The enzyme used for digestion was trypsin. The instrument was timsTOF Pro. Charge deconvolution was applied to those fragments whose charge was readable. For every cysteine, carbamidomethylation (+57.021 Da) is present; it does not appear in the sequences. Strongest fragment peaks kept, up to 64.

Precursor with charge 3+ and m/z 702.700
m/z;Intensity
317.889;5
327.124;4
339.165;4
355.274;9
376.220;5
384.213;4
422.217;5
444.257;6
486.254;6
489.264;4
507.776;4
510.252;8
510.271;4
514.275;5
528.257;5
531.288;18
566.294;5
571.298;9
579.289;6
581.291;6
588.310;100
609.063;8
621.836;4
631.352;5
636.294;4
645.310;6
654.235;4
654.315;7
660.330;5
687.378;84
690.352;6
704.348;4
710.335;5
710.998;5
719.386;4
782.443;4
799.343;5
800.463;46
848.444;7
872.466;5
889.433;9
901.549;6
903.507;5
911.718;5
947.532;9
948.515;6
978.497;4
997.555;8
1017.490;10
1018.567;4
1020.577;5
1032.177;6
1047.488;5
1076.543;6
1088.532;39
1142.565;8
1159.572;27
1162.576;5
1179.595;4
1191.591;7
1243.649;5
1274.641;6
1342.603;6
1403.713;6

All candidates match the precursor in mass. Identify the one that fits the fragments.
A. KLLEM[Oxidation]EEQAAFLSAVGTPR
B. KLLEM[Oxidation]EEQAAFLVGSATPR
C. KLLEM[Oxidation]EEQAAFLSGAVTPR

Answer: B, KLLEM[Oxidation]EEQAAFLVGSATPR. How many b and y ions match? 10 for A, 13 for B and 10 for C.

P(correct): 0.99
Explained peaks: 444.257: y4; 531.288: y5; 588.310: y6; 687.378: y7; 800.463: y8; 947.532: y9; 1018.567: y10; 355.274: b3; 631.352: b5; 889.433: b7; 1017.490: b8; 1088.532: b9; 1159.572: b10; 782.443: y8-18; 645.310: b11-17^2